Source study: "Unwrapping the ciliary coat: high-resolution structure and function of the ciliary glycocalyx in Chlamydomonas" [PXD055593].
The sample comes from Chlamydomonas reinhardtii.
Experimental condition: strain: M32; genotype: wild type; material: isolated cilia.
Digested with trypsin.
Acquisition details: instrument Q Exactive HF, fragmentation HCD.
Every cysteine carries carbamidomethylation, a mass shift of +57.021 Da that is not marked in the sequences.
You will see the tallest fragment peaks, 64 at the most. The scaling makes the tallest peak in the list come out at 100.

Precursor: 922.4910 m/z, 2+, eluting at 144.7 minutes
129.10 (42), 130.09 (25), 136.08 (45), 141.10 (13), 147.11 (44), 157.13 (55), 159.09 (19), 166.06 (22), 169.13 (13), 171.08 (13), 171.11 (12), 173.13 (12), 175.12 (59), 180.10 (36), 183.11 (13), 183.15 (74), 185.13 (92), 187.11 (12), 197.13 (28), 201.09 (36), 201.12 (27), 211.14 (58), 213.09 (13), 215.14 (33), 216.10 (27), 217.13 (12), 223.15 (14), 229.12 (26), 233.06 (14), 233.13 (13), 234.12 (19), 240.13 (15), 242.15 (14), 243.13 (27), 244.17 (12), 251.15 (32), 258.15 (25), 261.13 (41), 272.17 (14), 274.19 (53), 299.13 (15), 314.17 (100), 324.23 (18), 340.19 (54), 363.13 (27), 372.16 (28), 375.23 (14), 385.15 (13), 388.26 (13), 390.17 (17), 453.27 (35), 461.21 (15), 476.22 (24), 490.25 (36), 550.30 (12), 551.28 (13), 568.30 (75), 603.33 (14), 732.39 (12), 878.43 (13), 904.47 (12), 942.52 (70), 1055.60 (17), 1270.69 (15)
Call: IAELM[Oxidation]SQLPLELDVEK (confident, 99%)
PTMs: oxidation on M5 | Chemical formula: C81H138N18O28S | Calculated mass: 1842.9649 Da | Matched intensity: 46% | Cleavages seen: 9 of 15 | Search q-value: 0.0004 | Measured neutral mass: 1842.967 Da | Residues whose order the peaks leave open: I1-A2, L4-M5, S6-Q7, P9-E11, V14-E15
Identified fragments: y1-H2O 129.10; y1-NH3 130.09; y1 147.11; a2 157.13; b2 185.13; y2-H2O 258.15; b3 314.17; internal-LPL 324.23; internal-PLE 340.19; internal-M[Oxidation]SQ 363.13; internal-ELM[Oxidation]-H2O 372.16; y3 375.23; internal-ELM[Oxidation] 390.17; internal-LPLE 453.27; internal-AELM[Oxidation] 461.21; internal-LM[Oxidation]SQ 476.22; y4 490.25; internal-PLELD 568.30; y5 603.33; y8 942.52; y9 1055.60; y11 1270.69